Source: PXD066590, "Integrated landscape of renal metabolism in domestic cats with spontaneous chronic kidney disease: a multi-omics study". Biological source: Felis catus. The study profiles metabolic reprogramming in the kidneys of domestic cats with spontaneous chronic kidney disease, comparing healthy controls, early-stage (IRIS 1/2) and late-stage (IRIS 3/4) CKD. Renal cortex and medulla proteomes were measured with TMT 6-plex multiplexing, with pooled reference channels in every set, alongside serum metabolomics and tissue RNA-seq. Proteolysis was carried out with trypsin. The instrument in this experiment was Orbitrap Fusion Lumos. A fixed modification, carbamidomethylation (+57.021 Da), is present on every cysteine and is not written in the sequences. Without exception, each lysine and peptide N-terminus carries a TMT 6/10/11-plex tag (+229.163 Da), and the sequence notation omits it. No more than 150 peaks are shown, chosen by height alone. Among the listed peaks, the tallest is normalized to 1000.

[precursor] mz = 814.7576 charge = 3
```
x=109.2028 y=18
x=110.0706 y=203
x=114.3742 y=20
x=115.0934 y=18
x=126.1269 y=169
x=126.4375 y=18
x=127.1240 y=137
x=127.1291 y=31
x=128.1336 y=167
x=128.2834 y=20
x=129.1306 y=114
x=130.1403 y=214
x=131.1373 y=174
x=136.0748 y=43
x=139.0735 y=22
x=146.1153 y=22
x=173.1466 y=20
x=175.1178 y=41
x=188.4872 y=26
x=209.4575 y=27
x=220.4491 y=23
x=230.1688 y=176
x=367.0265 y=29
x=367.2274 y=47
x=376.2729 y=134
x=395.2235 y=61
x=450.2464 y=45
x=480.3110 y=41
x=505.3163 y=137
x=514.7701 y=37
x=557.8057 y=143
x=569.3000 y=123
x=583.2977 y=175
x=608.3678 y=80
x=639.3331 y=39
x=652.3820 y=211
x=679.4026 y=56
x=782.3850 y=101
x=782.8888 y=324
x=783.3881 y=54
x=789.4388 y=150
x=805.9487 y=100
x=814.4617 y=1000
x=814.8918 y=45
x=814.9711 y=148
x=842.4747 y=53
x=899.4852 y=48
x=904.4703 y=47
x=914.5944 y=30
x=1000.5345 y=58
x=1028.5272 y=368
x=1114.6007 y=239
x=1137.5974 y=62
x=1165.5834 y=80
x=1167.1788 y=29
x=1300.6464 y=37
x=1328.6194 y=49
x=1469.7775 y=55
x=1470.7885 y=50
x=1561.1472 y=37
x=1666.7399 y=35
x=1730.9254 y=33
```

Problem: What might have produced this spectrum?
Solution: HLQAYGEHYPLDHFEK (99%)

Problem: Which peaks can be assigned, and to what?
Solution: b(7) = 1028.5272 | y(7) = 1114.6007 | reporter ion = 130.1403 | y(3) = 652.3820 | H immonium = 110.0706 | intact tag = 230.1688 | b(8)++ = 583.2977 | reporter ion = 131.1373 | reporter ion = 126.1269 | reporter ion = 128.1336 | y(4) = 789.4388 | y(7)++ = 557.8057 | reporter ion = 127.1240 | y(2) = 505.3163 | y(1) = 376.2729 | reporter ion = 129.1306 | b(8) = 1165.5834 | b(3) = 608.3678 | a(8) = 1137.5974 | y(4)++ = 395.2235 | y(6)-NH3 = 1000.5345 | b(4) = 679.4026 | b(5) = 842.4747 | b(6) = 899.4852 | y(5) = 904.4703 | b(1) = 367.2274 | b(6)++ = 450.2464 | Y immonium = 136.0748 | b(2) = 480.3110 | y(8)++ = 639.3331 | b(7)++ = 514.7701 | reporter ion = 127.1291